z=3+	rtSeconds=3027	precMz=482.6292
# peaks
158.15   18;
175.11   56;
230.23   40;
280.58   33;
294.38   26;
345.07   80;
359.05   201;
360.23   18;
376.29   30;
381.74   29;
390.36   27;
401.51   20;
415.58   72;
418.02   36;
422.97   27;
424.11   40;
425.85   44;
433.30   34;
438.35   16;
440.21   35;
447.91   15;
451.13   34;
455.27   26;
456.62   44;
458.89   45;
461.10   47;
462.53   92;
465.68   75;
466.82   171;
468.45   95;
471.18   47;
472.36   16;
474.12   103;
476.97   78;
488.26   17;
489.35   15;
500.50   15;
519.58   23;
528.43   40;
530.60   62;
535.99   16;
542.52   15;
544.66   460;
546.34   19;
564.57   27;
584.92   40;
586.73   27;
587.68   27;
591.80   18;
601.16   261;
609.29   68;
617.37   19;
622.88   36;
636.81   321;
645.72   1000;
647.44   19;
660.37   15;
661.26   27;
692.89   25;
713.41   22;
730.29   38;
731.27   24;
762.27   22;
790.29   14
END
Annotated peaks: y1 = 175.11 | y6 = 730.29 | b5++ = 544.66 | b6++ = 601.16 | b7++ = 636.81 | y3 or b2++ = 359.05
Top candidate: (tmt)-K(tmt)ELEEIAR, probability 0.95
Formula: C58[13C]8H114N14[15N]2O19
Calculated monoisotopic mass: 1444.8655 Da
Error: +0.2 ppm
Share of listed intensity explained: 30%
Backbone bonds with an ion: 4 of 7
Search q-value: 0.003
Protein: NADH-cytochrome b5 reductase 2 (CYB5R2, Q6BCY4)
Protein positions: 195-202
Taxon: Homo sapiens
Measured neutral mass: 1444.866 Da
Order not fixed by the main ion series: K1-E2, L3-E5

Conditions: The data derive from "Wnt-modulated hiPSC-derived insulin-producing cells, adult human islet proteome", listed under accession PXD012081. Species of origin: Homo sapiens. Sample conditions: run type: fraction series; material: hiPSC-derived pancreatic endocrine cells and adult pancreatic islets (mixed in TMT pool); extract: basic pH reversed-phase peptide fraction. Peptides were produced with trypsin as the protease. The fragmentation method was CID, and the measurements were made on Orbitrap Fusion. The fragment scans are low resolution (about ±0.5 m/z).